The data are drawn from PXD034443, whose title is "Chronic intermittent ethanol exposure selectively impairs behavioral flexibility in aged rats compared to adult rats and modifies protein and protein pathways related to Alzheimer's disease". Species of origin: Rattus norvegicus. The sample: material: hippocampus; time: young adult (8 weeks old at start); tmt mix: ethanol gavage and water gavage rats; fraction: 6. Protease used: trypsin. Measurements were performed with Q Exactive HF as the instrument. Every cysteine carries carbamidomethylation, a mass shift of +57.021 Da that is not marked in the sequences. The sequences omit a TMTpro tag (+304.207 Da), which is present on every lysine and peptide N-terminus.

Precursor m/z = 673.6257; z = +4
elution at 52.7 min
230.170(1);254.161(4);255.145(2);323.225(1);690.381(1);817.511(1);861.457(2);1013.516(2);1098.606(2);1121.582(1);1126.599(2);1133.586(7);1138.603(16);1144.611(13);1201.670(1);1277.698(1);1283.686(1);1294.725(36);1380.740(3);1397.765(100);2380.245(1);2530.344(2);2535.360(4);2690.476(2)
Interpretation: QKENADPRPSVQFSNLPR - about even, 60%
Precursor neutral mass: 2690.474 Da
Interpreted peaks: 254.161 y2-H2O | 255.145 y2-NH3 | 690.381 y12-H2O++ | 861.457 y7 | 1121.582 y17-NH3++ | 1126.599 y10-H2O | 1144.611 y10 | 1201.670 b16-H2O++ | 1277.698 b6-NH3 | 1283.686 y11-NH3 | 1294.725 b6 | 1380.740 y12-NH3 | 1397.765 y12